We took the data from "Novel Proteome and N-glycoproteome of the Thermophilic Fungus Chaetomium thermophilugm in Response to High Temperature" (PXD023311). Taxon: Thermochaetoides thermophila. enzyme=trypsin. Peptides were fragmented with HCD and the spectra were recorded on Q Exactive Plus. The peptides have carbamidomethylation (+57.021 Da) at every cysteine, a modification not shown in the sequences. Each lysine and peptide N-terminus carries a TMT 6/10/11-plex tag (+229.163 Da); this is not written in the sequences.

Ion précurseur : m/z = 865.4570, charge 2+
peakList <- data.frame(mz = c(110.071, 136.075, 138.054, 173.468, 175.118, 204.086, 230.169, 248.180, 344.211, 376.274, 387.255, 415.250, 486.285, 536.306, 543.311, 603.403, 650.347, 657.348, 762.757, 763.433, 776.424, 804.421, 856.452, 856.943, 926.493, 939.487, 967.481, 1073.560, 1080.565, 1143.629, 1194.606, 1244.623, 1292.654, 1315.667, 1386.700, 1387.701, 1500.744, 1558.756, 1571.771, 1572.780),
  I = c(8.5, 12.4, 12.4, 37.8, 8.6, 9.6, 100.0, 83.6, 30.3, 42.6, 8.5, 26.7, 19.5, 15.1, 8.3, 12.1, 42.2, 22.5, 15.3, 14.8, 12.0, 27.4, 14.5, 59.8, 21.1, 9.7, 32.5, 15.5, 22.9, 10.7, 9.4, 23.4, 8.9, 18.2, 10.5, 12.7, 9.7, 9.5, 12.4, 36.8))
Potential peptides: {"NAAGNFYINCK": "99%"}
Modified residues: only the fixed ones; Chemical formula: C71[13C]8H122N18[15N]2O21S; Theoretical neutral mass: 1728.9023 Da; Precursor error: -1.7 ppm; Protein's organism: Chaetomium thermophilum; Precursor neutral mass: 1728.899 Da
Fragment annotation: 136.075 (Imm-Y), 230.169 (intact tag), 344.211 (b1), 376.274 (y1), 387.255 (a2), 415.250 (b2), 486.285 (b3), 536.306 (y2), 543.311 (b4), 650.347 (y3), 657.348 (b5), 763.433 (y4), 776.424 (a6), 804.421 (b6), 856.452 (p-18^2+), 856.943 (p-17^2+), 926.493 (y5), 939.487 (a7), 967.481 (b7), 1073.560 (y6), 1080.565 (b8), 1194.606 (b9), 1244.623 (y8), 1315.667 (y9), 1386.700 (y10), 1387.701 (y10 isotope)